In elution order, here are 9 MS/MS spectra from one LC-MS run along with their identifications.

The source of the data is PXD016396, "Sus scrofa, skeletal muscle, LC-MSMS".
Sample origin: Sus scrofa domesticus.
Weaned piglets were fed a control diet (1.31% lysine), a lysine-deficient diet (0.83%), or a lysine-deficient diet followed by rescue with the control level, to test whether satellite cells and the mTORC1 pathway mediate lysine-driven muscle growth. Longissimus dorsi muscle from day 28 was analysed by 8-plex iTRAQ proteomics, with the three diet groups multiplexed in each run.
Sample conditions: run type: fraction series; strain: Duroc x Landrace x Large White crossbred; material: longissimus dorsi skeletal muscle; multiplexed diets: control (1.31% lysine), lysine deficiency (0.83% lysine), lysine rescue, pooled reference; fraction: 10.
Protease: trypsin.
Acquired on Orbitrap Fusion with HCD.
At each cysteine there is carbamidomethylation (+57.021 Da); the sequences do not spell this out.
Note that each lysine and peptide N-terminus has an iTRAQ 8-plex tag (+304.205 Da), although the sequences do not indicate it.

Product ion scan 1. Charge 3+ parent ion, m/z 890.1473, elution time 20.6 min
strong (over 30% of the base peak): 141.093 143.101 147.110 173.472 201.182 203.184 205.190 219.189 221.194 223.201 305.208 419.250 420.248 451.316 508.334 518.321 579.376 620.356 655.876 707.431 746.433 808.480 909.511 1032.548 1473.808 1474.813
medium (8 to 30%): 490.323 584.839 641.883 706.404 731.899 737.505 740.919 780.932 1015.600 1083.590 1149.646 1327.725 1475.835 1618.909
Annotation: y1 +K (451.32), y2 +G (508.33), y3 +A (579.38), y5 +GA (707.43), y6 +T (808.48), y9 +SST (1083.59), b1 +K (737.51), b6^2 (584.84), b7^2 +A (620.36), b8^2 +A (655.88), b9^2 +T (706.40), y2-18 (490.32), b10-18^2 (740.92), whole tag (305.21)
Top hit: KEGTGSAATSSSSTTGAAGK
Certainty: 0.99
Elemental formula: C89[13C]21H190N31[15N]3O41
Precursor error: -9.1 ppm
Protein match: Eukaryotic translation initiation factor 3 subunit H (EIF3H, A0A8W4FGA3)
Taxon: Sus scrofa

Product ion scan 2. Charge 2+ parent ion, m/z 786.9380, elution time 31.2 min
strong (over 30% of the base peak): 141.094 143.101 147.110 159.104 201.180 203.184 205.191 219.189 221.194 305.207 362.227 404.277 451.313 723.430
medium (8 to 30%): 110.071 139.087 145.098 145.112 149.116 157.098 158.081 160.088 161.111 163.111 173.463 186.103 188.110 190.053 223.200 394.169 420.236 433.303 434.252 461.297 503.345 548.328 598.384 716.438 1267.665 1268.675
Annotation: y1 +K (451.31), b2 +GV (461.30), b3 +S (548.33), b5 +PA (716.44), y4-18^2 (420.24), a2 (433.30)
Top hit: GVSPANYEK
Certainty: 0.90
Elemental formula: C56[13C]14H113N17[15N]2O21
Precursor error: -9.8 ppm
Protein match: ADP-ribosylhydrolase ARH1 (ADPRH, A0A8D0TF47)
Taxon: Sus scrofa

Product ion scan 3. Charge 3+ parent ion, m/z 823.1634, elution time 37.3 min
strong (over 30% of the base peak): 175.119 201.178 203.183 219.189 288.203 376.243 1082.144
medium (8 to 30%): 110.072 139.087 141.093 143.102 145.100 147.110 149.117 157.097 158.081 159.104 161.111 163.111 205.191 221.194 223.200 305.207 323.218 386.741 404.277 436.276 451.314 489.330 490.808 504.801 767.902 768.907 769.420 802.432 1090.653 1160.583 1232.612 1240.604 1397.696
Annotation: y1 +R (175.12), y2 +L (288.20), b2 +AL (489.33), b12^2 (1090.65), b12-17^2 (1082.14), immonium H (110.07)
Top hit: ALLGSKHKVSMDLR
Certainty: 0.90
Elemental formula: C88[13C]21H191N30[15N]3O28S
Precursor error: -7.6 ppm

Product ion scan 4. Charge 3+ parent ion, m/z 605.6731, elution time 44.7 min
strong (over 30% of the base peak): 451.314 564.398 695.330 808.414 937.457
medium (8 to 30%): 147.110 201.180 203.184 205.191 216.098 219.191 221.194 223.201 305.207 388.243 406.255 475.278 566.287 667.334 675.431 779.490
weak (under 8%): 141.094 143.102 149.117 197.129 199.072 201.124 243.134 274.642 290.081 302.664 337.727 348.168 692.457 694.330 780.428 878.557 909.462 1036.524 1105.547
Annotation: y1 +K (451.31), y2 +L (564.40), y3 +Q (692.46), y4 +S (779.49), y5 +V (878.56), b1 +T (406.26), b2 +C (566.29), b3 +E (695.33), b4 +I (808.41), b5 +E (937.46), b6 +V (1036.52), y3-17 (675.43), b7-18 (1105.55), a3 (667.33), a5 (909.46), int SQ (216.10), int EI (243.13), int CE (290.08)
Top hit: TCEIEVSQLK
Certainty: 0.99
Elemental formula: C64[13C]14H135N19[15N]2O25S
Precursor error: -5.2 ppm

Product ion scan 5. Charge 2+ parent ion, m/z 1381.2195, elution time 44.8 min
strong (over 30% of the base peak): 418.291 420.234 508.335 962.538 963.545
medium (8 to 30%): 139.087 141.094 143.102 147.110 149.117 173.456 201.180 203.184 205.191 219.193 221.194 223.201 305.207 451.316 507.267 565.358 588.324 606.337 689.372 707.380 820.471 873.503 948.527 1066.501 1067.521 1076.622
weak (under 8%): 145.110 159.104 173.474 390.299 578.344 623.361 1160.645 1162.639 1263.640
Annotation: y1 +K (451.32), y2 +G (508.34), y3 +G (565.36), y7 (1066.50), b1 +D (420.23), b2 +S (507.27), b3 +V (606.34), b4 +T (707.38), b5 +L (820.47), b6 +Q (948.53), b8 +WE (1263.64), b3-18 (588.32), b4-18 (689.37), a3 (578.34)
Top hit: DSVTLQWEKPECDGGK
Certainty: 0.99
Elemental formula: C99[13C]21H193N30[15N]3O38S
Precursor error: -10.0 ppm

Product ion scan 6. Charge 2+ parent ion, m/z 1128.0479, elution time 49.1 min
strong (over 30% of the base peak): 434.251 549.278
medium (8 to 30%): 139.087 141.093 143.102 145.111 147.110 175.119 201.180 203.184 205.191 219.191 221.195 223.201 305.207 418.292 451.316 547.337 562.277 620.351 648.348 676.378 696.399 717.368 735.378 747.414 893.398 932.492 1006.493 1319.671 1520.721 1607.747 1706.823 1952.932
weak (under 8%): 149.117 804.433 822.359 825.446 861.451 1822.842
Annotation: y1 +R (175.12), y4 +CVQ (562.28), y6 +ME (822.36), y7 +A (893.40), y8 +L (1006.49), y13 (1520.72), y14 +S (1607.75), y15 +V (1706.82), b1 +E (434.25), b2 +D (549.28), b3 +V (648.35), b4 +S (735.38), b15 (1952.93), b4-18 (717.37), a3 (620.35)
Top hit: EDVSPSTTQLAMECVQR
Certainty: 0.99
Elemental formula: C85[13C]7H155N26[15N]O34S2
Precursor error: -2.8 ppm

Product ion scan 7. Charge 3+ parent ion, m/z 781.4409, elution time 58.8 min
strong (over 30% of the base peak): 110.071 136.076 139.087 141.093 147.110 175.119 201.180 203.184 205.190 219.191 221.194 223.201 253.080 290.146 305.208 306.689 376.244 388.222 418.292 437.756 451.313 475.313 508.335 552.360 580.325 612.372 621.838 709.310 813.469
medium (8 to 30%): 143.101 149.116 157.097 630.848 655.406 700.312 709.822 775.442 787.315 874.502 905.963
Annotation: y1 +K (451.31), y2 +G (508.34), y3 +F (655.41), y5 +GT (813.47), b1 +I (418.29), b2 +G (475.31), b3 +H (612.37), b3^2 (306.69), b4 +Y (775.44), b4^2 (388.22), b5 +V (874.50), b5^2 (437.76), b8^2 +LGD (580.33), b9^2 +T (630.85), b9-18^2 (621.84), int GV (157.10), immonium H (110.07), immonium Y (136.08), whole tag (305.21)
Top hit: IGHYVLGDTLGVGTFGK
Certainty: 0.99
Elemental formula: C94[13C]14H172N26[15N]2O29
Precursor error: -10.5 ppm
Protein match: 5'-AMP-activated protein kinase catalytic subunit alpha-2 (PRKAA2, Q28948)
Taxon: Sus scrofa

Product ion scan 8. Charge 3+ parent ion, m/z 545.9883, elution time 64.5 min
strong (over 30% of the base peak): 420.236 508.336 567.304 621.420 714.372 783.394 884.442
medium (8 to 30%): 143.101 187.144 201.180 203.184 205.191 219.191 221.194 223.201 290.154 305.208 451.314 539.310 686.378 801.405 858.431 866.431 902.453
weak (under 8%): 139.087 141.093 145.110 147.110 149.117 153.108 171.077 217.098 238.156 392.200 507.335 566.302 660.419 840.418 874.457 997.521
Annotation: y1 +K (451.31), y2 +G (508.34), y3 +L (621.42), b1 +D (420.24), b2 +F (567.30), b3 +F (714.37), b4 +S (801.41), b5 +T (902.45), b4-18 (783.39), b5-18 (884.44), b6-18 (997.52), a2 (539.31), a3 (686.38), a5 (874.46)
Top hit: DFFSTILGK
Certainty: 0.99
Elemental formula: C63[13C]14H122N16[15N]2O20
Precursor error: -3.8 ppm

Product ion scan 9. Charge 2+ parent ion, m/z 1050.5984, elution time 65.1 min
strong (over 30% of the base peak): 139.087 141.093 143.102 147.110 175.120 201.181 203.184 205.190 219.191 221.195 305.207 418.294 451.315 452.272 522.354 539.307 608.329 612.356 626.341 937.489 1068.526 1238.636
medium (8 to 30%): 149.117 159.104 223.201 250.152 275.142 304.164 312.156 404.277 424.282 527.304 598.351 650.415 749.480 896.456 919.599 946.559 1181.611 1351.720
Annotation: y1 +K (451.32), y2 +A (522.35), y3 +Q (650.42), y4 +V (749.48), b1 +F (452.27), b2 +S (539.31), b3 +S (626.34), b6 +PVD (937.49), b7 +M (1068.53), b8 +L (1181.61), b9 +G (1238.64), b10 +L (1351.72), b3-18 (608.33), a1 (424.28), a3 (598.35), int PVD (312.16)
Top hit: FSSPVDMLGLVQAK
Certainty: 0.99
Elemental formula: C81[13C]14H158N22[15N]2O26S
Precursor error: -4.2 ppm